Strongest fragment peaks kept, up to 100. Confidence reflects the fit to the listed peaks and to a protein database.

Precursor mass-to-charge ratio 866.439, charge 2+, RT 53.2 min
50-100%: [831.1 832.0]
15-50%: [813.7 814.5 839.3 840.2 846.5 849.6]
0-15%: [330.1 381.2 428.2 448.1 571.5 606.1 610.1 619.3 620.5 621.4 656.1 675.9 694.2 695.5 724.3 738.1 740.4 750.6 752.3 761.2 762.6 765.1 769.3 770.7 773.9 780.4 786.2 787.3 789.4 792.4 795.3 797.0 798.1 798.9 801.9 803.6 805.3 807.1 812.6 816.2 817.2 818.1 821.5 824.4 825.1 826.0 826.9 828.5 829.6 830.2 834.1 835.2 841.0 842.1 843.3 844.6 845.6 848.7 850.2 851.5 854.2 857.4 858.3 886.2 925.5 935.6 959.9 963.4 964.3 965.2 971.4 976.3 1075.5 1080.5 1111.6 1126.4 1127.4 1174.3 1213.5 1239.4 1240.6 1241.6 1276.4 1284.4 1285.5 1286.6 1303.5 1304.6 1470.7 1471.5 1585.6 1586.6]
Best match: unidentified

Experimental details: Digestion protease: trypsin. Ions fragmented via CID. MS2 resolution: low (0.5 m/z tolerance).